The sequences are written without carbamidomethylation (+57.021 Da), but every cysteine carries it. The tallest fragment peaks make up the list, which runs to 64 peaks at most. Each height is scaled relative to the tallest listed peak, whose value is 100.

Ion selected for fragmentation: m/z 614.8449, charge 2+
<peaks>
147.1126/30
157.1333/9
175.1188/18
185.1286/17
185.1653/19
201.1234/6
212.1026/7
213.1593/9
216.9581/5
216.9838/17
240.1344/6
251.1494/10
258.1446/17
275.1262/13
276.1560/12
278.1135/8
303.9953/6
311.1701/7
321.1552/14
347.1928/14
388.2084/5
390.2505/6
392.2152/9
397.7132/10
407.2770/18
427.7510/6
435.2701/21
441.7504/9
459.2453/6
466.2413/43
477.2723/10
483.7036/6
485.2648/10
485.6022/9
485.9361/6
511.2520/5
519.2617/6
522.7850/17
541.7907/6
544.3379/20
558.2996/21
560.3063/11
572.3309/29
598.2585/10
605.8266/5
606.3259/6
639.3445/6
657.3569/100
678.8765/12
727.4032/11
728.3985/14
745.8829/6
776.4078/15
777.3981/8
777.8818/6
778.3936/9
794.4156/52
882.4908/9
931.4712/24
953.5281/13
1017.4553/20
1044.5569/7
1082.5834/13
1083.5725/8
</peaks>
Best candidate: IAIHHPNVAEK [99%]
Chemical formula: C55H89N17O15; Monoisotopic mass: 1227.6724 Da; Intensity explained: 72%; Bond coverage: 10 of 10; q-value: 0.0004; Specificity: one end was not made by the enzyme
Marked peaks: 147.1126 [y1], 157.1333 [a2], 185.1286 [b2], 212.1026 [int(PN)], 251.1494 [int(IH)], 258.1446 [y2-H2O], 275.1262 [int(HH)], 276.1560 [y2], 311.1701 [int(PNV)], 347.1928 [y3], 388.2084 [int(IHH)], 392.2152 [b7^2], 397.7132 [y7^2], 407.2770 [a4], 435.2701 [b4], 441.7504 [b8^2], 459.2453 [int(AIHH)], 466.2413 [y8^2], 477.2723 [b9^2], 485.2648 [int(IHHP)], 511.2520 [int(PNVAE)], 522.7850 [y9^2], 541.7907 [b10^2], 544.3379 [a5], 558.2996 [y10^2], 560.3063 [y5], 572.3309 [b5], 606.3259 [precursor-NH3^2], 639.3445 [y6-H2O], 657.3569 [y6], 776.4078 [y7-H2O], 777.3981 [y7-NH3], 794.4156 [y7], 882.4908 [b8], 931.4712 [y8], 953.5281 [b9], 1044.5569 [y9], 1082.5834 [b10]

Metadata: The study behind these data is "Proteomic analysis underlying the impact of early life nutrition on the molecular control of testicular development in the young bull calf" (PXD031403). The sample derives from Bos taurus. Recorded for this sample: material: testes parenchyma. The digesting enzyme was trypsin. Tandem mass spectra were obtained on Q Exactive by means of HCD fragmentation.